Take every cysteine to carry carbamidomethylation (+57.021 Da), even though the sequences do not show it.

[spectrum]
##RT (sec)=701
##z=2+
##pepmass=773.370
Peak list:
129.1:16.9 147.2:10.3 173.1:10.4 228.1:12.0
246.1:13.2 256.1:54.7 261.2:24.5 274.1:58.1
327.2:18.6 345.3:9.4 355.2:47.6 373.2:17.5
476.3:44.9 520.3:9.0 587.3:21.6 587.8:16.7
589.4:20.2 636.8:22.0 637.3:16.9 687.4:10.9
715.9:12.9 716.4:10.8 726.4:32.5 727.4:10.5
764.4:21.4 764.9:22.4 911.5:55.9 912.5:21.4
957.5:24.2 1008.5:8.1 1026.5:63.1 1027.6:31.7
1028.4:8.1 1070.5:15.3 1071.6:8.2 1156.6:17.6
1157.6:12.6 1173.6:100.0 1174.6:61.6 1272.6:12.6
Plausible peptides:
1. DGTVFDGQHLSQNK	high, 99%
Monoisotopic mass: 1544.7219 Da; Protein: Oxidoreductase FAD/NAD(P)-binding domain protein (Nmar_1389, A9A3M3); Observed mass: 1544.725 Da; Stretches of unproven order: G7-Q8
Fragment annotation: y1-H2O 129.1; y1 147.2; b2 173.1; a3 246.1; b3-H2O 256.1; y2 261.2; b3 274.1; a4 345.3; b4-H2O 355.2; b4 373.2; y4 476.3; b5 520.3; y10^2 587.3; y5 589.4; y11^2 636.8; y12^2 687.4; y13^2 715.9; y6 726.4; y6 iso1 727.4; p-H2O^2 764.4; y8 911.5; y8 iso1 912.5; b9 957.5; y9-H2O 1008.5; y9 1026.5; y9 iso1 1027.6; b10 1070.5; b10 iso1 1071.6; y10-NH3 1156.6; b11 1157.6; y10 1173.6; y10 iso1 1174.6; y11 1272.6

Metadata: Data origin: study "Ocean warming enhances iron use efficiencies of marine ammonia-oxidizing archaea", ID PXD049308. The origin of the sample is Nitrosopumilus maritimus SCM1. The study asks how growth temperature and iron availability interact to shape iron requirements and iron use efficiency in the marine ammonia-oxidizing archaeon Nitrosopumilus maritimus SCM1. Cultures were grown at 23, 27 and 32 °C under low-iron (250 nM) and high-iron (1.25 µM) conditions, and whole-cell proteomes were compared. Recorded for this sample: strain: SCM1; material: whole cells; medium: trace metal clean medium with 1 mM ammonia. Digest: trypsin. The measurements were made on Orbitrap Fusion. Fragments were measured at unit resolution, so match them within 0.5 m/z.